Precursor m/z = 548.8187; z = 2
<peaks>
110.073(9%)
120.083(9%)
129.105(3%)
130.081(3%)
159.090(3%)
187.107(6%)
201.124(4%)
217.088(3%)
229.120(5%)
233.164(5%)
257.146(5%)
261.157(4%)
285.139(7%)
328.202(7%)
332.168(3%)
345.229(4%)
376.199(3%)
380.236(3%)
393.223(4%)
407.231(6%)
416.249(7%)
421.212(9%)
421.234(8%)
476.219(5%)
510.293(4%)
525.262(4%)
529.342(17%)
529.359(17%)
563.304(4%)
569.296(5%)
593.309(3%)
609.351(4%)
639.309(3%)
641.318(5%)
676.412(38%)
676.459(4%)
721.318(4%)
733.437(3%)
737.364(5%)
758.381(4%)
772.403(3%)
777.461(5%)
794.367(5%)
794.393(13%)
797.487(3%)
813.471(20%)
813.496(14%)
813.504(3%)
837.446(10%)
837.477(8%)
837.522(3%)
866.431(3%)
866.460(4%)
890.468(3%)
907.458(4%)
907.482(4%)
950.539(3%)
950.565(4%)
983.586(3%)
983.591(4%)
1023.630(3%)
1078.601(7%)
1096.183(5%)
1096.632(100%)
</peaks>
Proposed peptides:
- (ac)-AGLHFLAGIR (confidence 0.99)
Formula: C51H81N15O12
Theoretical neutral mass: 1095.6189 Da
Error: +3.6 ppm
Intensity explained: 25%
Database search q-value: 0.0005
Protein match: Proteasome subunit beta (A0A0K0EKW9)
Species: Strongyloides stercoralis
Observed mass: 1095.623 Da
Order taken from the database: G2-L3, L6-A7, G8-R10
What each peak is: [(345.229, "y3"), (529.342, "y5"), (676.412, "y6"), (813.471, "y7"), (983.586, "y9"), (421.212, "b4"), (328.202, "y3-NH3"), (393.223, "a4"), (110.073, "H immonium"), (120.083, "F immonium")]

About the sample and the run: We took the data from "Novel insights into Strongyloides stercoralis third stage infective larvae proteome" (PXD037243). The sample was prepared from Strongyloides stercoralis. Protease used: trypsin. The experiment used TripleTOF 5600 as its mass spectrometer.